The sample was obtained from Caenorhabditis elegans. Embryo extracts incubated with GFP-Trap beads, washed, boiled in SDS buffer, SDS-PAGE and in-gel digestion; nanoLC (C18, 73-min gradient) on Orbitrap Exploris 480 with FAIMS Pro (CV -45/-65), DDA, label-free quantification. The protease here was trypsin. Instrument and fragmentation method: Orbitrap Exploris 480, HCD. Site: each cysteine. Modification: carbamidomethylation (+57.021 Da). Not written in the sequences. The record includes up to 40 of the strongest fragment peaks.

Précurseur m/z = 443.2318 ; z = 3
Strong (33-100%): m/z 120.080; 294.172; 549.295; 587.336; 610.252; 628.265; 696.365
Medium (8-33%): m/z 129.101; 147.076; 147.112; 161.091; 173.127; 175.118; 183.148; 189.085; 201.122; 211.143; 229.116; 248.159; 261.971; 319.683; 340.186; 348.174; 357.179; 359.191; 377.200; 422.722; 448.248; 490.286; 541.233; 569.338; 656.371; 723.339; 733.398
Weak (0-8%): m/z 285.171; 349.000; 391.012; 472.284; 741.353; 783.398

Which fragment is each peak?
129.101 y1-18
147.112 y1
161.091 ST-28 internal
173.127 SI-28 internal
183.148 IP-28 internal
189.085 ST internal
201.122 SI internal
211.143 IP internal
248.159 y2
294.172 y5(2+)
340.186 PLE internal
359.191 y3-18
377.200 y3
490.286 y4
541.233 b6
587.336 y5
610.252 b7-18
628.265 b7
723.339 b8-18
741.353 b8

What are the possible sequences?
  ASTHSGSIPLETK [99%]

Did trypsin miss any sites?
There are none.

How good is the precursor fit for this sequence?
m/z (calc) = 443.2333; error = -3.3 ppm.